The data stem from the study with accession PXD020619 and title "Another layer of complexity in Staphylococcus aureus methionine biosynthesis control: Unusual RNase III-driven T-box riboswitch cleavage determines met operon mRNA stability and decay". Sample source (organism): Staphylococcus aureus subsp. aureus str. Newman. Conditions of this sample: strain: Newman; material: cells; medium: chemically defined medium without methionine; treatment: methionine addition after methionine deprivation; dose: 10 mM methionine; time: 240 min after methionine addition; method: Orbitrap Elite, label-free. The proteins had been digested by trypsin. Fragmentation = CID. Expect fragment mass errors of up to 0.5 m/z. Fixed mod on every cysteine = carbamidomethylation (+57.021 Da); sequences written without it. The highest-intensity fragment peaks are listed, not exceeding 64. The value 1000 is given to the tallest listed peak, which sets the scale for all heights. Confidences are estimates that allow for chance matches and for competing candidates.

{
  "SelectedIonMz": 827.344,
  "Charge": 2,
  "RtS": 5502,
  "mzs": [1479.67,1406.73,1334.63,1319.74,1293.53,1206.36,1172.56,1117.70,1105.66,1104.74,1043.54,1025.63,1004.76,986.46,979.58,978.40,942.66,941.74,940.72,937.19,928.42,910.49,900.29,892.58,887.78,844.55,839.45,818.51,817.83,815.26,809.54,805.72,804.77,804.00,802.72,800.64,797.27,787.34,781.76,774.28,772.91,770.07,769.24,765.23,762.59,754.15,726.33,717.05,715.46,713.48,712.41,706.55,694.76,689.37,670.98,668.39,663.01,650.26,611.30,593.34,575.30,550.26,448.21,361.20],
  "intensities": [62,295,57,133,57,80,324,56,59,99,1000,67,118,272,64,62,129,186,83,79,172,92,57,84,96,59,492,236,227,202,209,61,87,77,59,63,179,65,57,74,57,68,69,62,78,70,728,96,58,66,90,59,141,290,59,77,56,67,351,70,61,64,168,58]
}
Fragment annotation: 361.20 = y_3 +GER; 448.21 = y_4 +S; 726.33 = y_6 +DY; 839.45 = y_7 +I; 986.46 = y_8 +F; 1043.54 = y_9 +G; 1172.56 = y_10 +E; 1319.74 = y_11 +F; 1406.73 = y_12 +S; 668.39 = b_6; 815.26 = b_7 +F; 928.42 = b_8 +I; 1206.36 = b_10 +DY; 1293.53 = b_11 +S; 1479.67 = b_13 +GE; 650.26 = b_6-H2O; 797.27 = b_7-H2O; 910.49 = b_8-H2O; 787.34 = a_7; 611.30 = y_5 or b_5; 818.51 = p-H2O++
Possible sequences:
1) SCSFEGFIDYSGER - 99%
Calculated mass: 1652.6777 Da
Bonds covered: 10 of 13
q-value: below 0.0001
Protein: Rhamnogalacturonase A/B/Epimerase-like pectate lyase domain-containing protein (NWMN_1855, A0A0H3KHK9)
Taxon: Staphylococcus aureus
Measured neutral mass: 1652.673 Da